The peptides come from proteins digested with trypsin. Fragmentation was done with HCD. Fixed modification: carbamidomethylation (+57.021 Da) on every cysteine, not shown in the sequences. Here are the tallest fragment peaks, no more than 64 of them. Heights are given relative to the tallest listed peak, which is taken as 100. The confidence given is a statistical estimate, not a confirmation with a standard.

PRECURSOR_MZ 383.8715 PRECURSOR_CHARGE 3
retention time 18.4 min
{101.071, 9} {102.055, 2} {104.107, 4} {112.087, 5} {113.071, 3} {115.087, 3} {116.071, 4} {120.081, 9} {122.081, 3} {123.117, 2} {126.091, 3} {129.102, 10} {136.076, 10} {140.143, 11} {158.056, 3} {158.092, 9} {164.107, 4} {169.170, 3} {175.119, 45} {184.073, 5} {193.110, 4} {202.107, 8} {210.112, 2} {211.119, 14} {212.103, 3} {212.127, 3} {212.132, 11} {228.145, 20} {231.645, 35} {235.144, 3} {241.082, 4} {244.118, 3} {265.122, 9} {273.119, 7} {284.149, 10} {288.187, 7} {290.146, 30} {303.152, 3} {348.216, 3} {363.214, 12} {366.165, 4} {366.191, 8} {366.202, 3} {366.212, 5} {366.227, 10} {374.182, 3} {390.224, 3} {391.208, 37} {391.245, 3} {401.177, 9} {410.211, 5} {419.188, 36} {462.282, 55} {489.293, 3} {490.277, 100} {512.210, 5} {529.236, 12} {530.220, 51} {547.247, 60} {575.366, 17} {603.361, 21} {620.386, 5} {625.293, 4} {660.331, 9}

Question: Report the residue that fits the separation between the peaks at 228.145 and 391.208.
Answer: Peak-to-peak difference 163.063; matches tyrosine (Y), residue mass 163.063.

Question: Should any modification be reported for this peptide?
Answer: The answer is no.

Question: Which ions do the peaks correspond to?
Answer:
- 490.277: b4
- 547.247: y4
- 462.282: a4
- 530.220: y4-NH3
- 175.119: y1
- 391.208: b3
- 419.188: y3
- 290.146: y2
- 603.361: b5
- 228.145: b2
- 575.366: a5
- 211.119: b2-NH3
- 529.236: y4-H2O
- 363.214: a3
- 136.076: Y immonium
- 101.071: Q immonium
- 158.092: y1-NH3
- 265.122: y4-H2O++
- 401.177: y3-H2O
- 660.331: y5
- 273.119: y2-NH3
- 366.212: b6++
- 112.087: R-NH3 immonium
- 374.182: b3-NH3
- 102.055: E immonium

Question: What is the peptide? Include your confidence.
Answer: ARYVIQEDR
Confidence: very high, 99%
Could also be: none in contention

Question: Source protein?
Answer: Vitellogenin-2 (VTG2, P02845, Gallus gallus), residues 164 to 172; the same sequence is also encoded elsewhere (other genes: 1).

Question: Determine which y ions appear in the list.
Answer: y1, y2, y3, y4 and y5.